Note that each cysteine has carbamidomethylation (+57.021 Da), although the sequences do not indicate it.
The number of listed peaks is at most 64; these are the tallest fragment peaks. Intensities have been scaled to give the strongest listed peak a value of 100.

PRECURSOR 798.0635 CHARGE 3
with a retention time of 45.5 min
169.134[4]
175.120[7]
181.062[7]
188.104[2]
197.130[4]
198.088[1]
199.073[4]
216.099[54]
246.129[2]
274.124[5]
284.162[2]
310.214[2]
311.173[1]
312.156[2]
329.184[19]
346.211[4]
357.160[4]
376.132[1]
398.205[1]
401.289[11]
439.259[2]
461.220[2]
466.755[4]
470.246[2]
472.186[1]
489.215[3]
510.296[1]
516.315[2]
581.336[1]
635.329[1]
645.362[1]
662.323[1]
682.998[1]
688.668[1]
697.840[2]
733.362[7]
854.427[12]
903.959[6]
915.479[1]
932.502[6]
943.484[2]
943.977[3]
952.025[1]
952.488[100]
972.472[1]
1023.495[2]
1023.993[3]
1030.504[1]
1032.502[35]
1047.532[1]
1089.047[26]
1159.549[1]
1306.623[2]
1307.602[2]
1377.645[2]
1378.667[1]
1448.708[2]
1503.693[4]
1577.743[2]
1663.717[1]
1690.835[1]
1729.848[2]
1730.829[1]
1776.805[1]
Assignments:
y1 +R: 175.12
y3 +LL: 401.29
y4 +D: 516.32
y5 +E: 645.36
y7 +MR: 932.50
y7^2: 466.76
y8 +D: 1047.53
y10^2 +FE: 662.32
y11^2 +A: 697.84
y12^2 +A: 733.36
y14^2 +IE: 854.43
y15^2 +V: 903.96
y16^2 +P: 952.49
y17^2 +C: 1032.50
y17^3: 688.67
y18^2 +L: 1089.05
b2 +SQ: 216.10
b3 +L: 329.18
b4 +C: 489.22
y7-NH3: 915.48
y8-NH3: 1030.50
y9-NH3: 1159.55
y10-NH3: 1306.62
y11-NH3: 1377.65
y13-NH3: 1577.74
y16-H2O^2: 943.48
y16-NH3^2: 943.98
y17-H2O^2: 1023.50
y17-NH3^2: 1023.99
b2-H2O: 198.09
b2-NH3: 199.07
b3-H2O: 311.17
b3-NH3: 312.16
b4-NH3: 472.19
a2: 188.10
a4: 461.22
internal PV-CO: 169.13
internal PV: 197.13
internal LC-CO: 246.13
internal LC: 274.12
internal PVI: 310.21
internal CPV: 357.16
internal PVIE: 439.26
internal LCPV: 470.25
internal PVIEA: 510.30
internal PVIEAA: 581.34
Candidates:
* SQLCPVIEAAFEDMREDLLR: near certain
PTMs: only the fixed ones | Theoretical neutral mass: 2391.1563 Da | Share of listed intensity explained: 91% | Backbone bonds with an ion: 14 of 19 | Protein match: Lipid-binding serum glycoprotein N-terminal domain-containing protein (LOC106781244, F6TY91) | Position in protein: 219-238 | Taxon: Equus caballus | Neutral mass: 2391.169 Da | Residues the ladder does not order: S1-Q2, I7-E8, F11-E12, M14-R15

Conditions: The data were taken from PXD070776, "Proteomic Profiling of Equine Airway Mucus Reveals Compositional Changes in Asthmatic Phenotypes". The specimen is from Equus caballus. Experimental condition: material: airway mucus from bronchoalveolar lavage fluid; extract: Alcian Blue precipitated mucus pellet, FASP tryptic digest. Protease for the digest: trypsin. Data were collected with HCD fragmentation on Q Exactive HF.